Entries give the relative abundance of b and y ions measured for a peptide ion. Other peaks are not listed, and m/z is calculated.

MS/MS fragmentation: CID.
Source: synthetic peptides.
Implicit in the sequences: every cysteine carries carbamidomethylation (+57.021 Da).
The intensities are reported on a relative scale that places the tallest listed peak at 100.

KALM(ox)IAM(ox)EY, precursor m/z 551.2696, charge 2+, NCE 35
182.081 32 y1
200.139 2 b2
287.175 1 b5^2+
311.124 25 y2
313.223 11 b3
322.694 3 b6^2+
396.211 21 b7^2+
458.159 46 y3
460.259 100 b4
460.733 100 b8^2+
529.196 67 y4
573.343 72 b5
642.280 28 y5
644.380 57 b6
789.316 17 y6
791.415 98 b7
902.400 6 y7
920.458 95 b8
973.437 1 y8

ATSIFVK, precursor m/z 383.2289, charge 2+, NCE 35
147.113 8 y1
173.092 31 b2
246.181 4 y2
253.670 1 y4^2+
260.124 4 b3
297.186 3 y5^2+
347.710 5 y6^2+
373.208 37 b4
393.250 17 y3
506.334 16 y4
520.277 3 b5
593.366 100 y5
619.345 9 b6
694.413 5 y6

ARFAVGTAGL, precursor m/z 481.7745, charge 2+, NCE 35
189.123 41 y2
228.146 7 b2
260.160 29 y3
273.163 1 b5^2+
352.198 2 b7^2+
361.208 9 y4
375.214 3 b3
387.716 14 b8^2+
416.227 55 b9^2+
418.230 70 y5
446.251 31 b4
446.256 31 y9^2+
517.298 27 y6
545.319 100 b5
588.335 2 y7
602.341 13 b6
703.389 56 b7
735.404 12 y8
774.426 98 b8
831.447 44 b9

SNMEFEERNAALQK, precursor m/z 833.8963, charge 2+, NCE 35
275.171 7 y2
333.123 3 b3
388.255 13 y3
400.741 2 y7^2+
459.293 11 y4
462.165 6 b4
465.262 2 y8^2+
512.214 1 b8^2+
530.330 8 y5
603.317 14 y10^2+
604.754 12 b10^2+
609.234 3 b5
640.272 12 b11^2+
644.373 8 y6
667.839 4 y11^2+
696.814 8 b12^2+
733.359 15 y12^2+
738.276 3 b6
790.380 7 y13^2+
800.474 31 y7
867.319 4 b7
929.516 29 y8
1023.420 16 b8
1058.559 20 y9
1137.463 11 b9
1205.627 20 y10
1208.500 31 b10
1279.537 67 b11
1334.670 7 y11
1392.621 100 b12
1465.710 2 y12
1520.680 37 b13

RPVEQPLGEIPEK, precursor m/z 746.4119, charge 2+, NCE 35
254.161 1 b2
276.155 3 y2
336.682 1 y6^2+
353.230 1 b3
354.195 1 b6^2+
373.208 54 y3
393.224 1 y7^2+
410.737 1 b7^2+
439.248 1 b8^2+
482.272 7 b4
486.292 22 y4
503.769 3 b9^2+
560.311 2 b10^2+
570.301 1 y10^2+
608.838 1 b11^2+
610.331 8 b5
615.335 1 y5
668.361 1 y12^2+
672.356 5 y6
673.359 3 b12^2+
707.383 1 b6
785.440 1 y7
820.468 8 b7
877.489 3 b8
882.493 4 y8
1006.532 56 b9
1010.552 3 y9
1119.616 100 b10
1139.594 1 y10
1216.668 1 b11
1238.663 1 y11
1335.715 3 y12
1345.711 8 b12

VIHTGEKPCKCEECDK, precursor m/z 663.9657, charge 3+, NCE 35
213.160 2 b2
226.137 1 b4^2+
262.140 1 y2
276.110 1 y4^2+
319.169 1 b6^2+
350.219 14 b3
383.216 1 b7^2+
420.647 1 y6^2+
422.170 4 y3
451.266 5 b4
484.694 1 y7^2+
508.288 1 b5
551.213 6 y4
564.710 1 y8^2+
575.805 6 b10^2+
613.236 20 y9^2+
637.330 16 b6
655.821 6 b11^2+
677.283 17 y10^2+
680.256 2 y5
720.342 3 b12^2+
741.805 3 y11^2+
765.425 3 b7
770.315 50 y12^2+
784.863 4 b13^2+
820.839 100 y13^2+
840.286 9 y6
864.879 4 b14^2+
889.369 75 y14^2+
922.392 21 b15^2+
945.911 1 y15^2+
968.381 1 y7
1022.509 1 b9
1128.412 1 y8
1150.604 1 b10
1225.465 3 y9
1640.671 1 y13